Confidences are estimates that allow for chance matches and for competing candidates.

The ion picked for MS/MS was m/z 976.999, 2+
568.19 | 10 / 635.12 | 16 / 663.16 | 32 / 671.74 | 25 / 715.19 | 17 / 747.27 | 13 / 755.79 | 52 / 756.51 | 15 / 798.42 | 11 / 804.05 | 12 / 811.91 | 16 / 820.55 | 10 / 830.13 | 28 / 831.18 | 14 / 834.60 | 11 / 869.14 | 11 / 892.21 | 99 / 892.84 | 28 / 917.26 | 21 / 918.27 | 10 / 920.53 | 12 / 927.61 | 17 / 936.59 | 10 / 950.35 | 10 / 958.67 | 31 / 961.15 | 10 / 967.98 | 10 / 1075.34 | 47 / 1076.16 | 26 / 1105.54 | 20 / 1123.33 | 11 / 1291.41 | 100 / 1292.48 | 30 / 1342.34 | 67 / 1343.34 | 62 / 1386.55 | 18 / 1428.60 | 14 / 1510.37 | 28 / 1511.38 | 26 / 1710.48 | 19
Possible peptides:
#1 LLSEPAPGISASPSEDNLR	90%
Modified residues: none; Monoisotopic mass: 1951.9851 Da; Matched intensity: 47%; Protein: UBC core domain-containing protein (KP509_24G060600, A0A8T2RVA0); Residues: 21-39; Protein's organism: Ceratopteris richardii; Order not shown by the fragments: L2-S3, P5-A6, P7-I9, S10-A11, P13-R19
Assignments:
y13 1342.34
y13 13C 1343.34
y15^2 755.79
y10 1075.34
y15 1510.37
y7 830.13
y10 13C 1076.16
y15 13C 1511.38
y13^2 671.74
y8 917.26
y6-H2O 715.19
y7 13C 831.18
b8-H2O 747.27
y18^2 920.53
b12 1123.33
prec-H2O^2 967.98
y16^2 820.55
y8 13C 918.27

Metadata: Organism(s): Ceratopteris richardii. Sample conditions: run type: fraction series; material: frond extract; extract: native extract, size exclusion chromatography. Digestion was done with trypsin. Which instrument? Orbitrap Fusion. Expect fragment mass errors of up to 0.5 m/z.